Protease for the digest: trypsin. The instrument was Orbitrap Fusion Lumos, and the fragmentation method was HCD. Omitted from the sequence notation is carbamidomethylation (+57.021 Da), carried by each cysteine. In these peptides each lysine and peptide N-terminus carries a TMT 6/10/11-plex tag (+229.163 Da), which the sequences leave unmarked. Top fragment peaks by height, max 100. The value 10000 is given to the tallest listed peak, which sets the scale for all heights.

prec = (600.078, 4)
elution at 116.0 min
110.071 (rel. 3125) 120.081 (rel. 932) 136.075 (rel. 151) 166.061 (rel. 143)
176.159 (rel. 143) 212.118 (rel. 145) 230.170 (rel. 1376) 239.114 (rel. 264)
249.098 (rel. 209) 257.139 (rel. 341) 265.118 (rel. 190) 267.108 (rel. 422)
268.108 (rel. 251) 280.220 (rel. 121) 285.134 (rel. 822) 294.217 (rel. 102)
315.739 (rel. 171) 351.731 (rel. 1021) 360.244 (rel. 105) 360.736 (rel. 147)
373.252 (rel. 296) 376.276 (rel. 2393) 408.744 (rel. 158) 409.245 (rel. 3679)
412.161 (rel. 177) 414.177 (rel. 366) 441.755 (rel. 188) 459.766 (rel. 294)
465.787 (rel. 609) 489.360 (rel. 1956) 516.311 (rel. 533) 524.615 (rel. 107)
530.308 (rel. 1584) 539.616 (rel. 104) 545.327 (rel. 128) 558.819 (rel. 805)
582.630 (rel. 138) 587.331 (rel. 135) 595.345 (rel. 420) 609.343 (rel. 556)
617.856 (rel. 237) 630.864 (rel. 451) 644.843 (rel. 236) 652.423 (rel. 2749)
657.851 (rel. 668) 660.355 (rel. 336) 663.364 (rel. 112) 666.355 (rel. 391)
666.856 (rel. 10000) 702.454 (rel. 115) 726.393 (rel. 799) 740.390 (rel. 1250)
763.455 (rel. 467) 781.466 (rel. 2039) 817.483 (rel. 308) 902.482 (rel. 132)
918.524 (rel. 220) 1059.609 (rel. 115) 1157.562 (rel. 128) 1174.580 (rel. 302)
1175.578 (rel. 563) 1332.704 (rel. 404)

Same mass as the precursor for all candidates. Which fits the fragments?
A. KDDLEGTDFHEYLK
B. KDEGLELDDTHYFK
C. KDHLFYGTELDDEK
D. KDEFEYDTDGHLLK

Candidate A. Ion types: b and y; matched: 21 for A, 4 for B, 4 for C and 5 for D.

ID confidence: 99%
Peak assignments: 376.276 y1, 489.360 y2, 652.423 y3, 781.466 y4, 918.524 y5, 459.766 y5^2, 294.217 b1^2, 702.454 b2, 351.731 b2^2, 817.483 b3, 409.245 b3^2, 465.787 b4^2, 1059.609 b5, 530.308 b5^2, 558.819 b6^2, 609.343 b7^2, 1332.704 b8, 666.856 b8^2, 740.390 b9^2, 539.616 b10^3, 582.630 b11^3, 763.455 y4-18, 657.851 b8-18^2, 239.114 internal HE-28, 249.098 internal HE-18, 257.139 internal FH-28, 267.108 internal HE, 285.134 internal FH, 414.177 internal FHE, 110.071 immonium H, 120.081 immonium F, 136.075 immonium Y, 230.170 cleaved tag